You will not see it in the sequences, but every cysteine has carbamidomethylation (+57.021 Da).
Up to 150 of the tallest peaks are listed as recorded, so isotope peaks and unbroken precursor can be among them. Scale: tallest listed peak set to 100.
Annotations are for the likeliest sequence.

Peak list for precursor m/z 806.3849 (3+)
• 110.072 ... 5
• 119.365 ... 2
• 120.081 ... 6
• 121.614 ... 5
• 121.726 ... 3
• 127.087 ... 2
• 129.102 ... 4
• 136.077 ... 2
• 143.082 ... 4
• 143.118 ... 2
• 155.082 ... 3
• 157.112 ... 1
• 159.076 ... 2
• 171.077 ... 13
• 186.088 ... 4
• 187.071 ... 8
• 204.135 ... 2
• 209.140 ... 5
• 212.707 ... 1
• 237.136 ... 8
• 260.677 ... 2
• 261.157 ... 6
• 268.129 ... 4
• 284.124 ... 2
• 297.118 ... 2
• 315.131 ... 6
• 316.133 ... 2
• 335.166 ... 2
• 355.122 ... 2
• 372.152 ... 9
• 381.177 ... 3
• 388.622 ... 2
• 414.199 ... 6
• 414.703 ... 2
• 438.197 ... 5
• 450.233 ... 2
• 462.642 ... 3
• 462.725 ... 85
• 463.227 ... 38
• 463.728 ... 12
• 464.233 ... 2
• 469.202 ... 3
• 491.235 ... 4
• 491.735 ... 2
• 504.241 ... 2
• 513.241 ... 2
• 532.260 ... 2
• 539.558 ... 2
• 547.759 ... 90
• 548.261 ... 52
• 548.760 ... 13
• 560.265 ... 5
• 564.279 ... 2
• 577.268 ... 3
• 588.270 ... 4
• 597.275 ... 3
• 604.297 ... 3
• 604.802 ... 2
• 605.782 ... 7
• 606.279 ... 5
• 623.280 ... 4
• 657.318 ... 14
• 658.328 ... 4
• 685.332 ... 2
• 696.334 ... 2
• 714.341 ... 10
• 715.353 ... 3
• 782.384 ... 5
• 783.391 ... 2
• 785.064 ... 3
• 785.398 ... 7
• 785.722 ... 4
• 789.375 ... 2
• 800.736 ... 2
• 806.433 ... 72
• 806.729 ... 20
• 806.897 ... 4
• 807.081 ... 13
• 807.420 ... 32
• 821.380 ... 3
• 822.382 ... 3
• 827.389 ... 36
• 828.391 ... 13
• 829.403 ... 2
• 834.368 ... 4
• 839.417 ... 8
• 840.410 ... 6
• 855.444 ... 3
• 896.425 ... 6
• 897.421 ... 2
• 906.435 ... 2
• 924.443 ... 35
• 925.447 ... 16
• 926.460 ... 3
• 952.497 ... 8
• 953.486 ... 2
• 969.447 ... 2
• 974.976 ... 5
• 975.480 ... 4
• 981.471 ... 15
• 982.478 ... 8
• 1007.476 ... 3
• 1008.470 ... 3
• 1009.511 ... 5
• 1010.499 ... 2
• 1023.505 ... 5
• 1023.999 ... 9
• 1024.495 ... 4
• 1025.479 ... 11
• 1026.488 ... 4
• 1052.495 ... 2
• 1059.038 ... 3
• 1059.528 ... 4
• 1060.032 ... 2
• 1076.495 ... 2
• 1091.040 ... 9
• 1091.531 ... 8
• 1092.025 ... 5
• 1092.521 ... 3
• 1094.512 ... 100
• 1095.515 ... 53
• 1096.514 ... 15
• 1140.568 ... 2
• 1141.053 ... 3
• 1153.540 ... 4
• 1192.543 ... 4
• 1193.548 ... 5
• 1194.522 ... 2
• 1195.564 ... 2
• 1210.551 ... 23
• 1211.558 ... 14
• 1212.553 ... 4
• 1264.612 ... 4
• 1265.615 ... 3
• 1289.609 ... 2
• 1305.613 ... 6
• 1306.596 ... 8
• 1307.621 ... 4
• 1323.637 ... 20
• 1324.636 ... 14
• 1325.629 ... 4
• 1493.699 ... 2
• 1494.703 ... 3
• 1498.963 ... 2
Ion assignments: 204.135 -> y2; 261.157 -> y3; 560.265 -> y6; 657.318 -> y7; 714.341 -> y8; 827.389 -> y9; 414.199 -> y9²⁺; 924.443 -> y10; 462.725 -> y10²⁺; 981.471 -> y11; 491.235 -> y11²⁺; 1094.512 -> y12; 547.759 -> y12²⁺; 604.297 -> y13²⁺; 1264.612 -> y14; 974.976 -> y21²⁺; 1023.505 -> y22²⁺; 187.071 -> b2; 315.131 -> b3; 372.152 -> b4; 469.202 -> b5; 623.280 -> b7; 821.380 -> b9; 1025.479 -> b11; 1153.540 -> b12; 1210.551 -> b13; 1323.637 -> b14; 1493.699 -> b16; 129.102 -> y1-H2O; 696.334 -> y8-H2O; 906.435 -> y10-H2O; 1076.495 -> y12-H2O; 840.410 -> y18-H2O²⁺; 297.118 -> b3-H2O; 355.122 -> b4-NH3; 1192.543 -> b13-H2O; 1305.613 -> b14-H2O; 1306.596 -> b14-NH3; 159.076 -> a2; 127.087 -> GP-CO internal; 143.082 -> P[Oxidation]G-CO internal; 155.082 -> GP internal; 171.077 -> P[Oxidation]G internal; 186.088 -> QG internal; 268.129 -> P[Oxidation]GP internal; 381.177 -> P[Oxidation]GPP[Oxidation] internal; 438.197 -> P[Oxidation]GPP[Oxidation]G internal; 450.233 -> PPGPT internal; 120.081 -> imm. F; 316.133 -> b3 13C; 414.703 -> y9²⁺ 13C; 463.227 -> y10²⁺ 13C; 463.728 -> y10²⁺ 13C2; 464.233 -> y10²⁺ 13C3; 491.735 -> y11²⁺ 13C; 548.261 -> y12²⁺ 13C; 548.760 -> y12²⁺ 13C2; 604.802 -> y13²⁺ 13C; 828.391 -> y9 13C; 925.447 -> y10 13C; 975.480 -> y21²⁺ 13C; 982.478 -> y11 13C; 1023.999 -> y22²⁺ 13C; 1024.495 -> y22²⁺ 13C2; 1026.488 -> b11 13C; 1095.515 -> y12 13C; 1096.514 -> y12 13C2; 1193.548 -> b13-H2O 13C; 1211.558 -> b13 13C; 1212.553 -> b13 13C2; 1265.615 -> y14 13C; 1324.636 -> b14 13C; 1325.629 -> b14 13C2; 1494.703 -> b16 13C
Top hit: GEQGPPGPTGFQGLP[Oxidation]GPP[Oxidation]GPP[Oxidation]GEGGK
Conf.: moderate
Neutral mass: 2416.133 Da

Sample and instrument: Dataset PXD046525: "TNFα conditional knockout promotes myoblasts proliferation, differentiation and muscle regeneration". Source organism: Mus musculus. Conditions of this sample: material: primary myoblasts; genotype: floxed control (Tnf flox); time: 2 days differentiation; extract: nuclear protein fraction. The enzyme used for digestion was trypsin. Acquisition details: instrument Orbitrap Exploris 480, fragmentation HCD.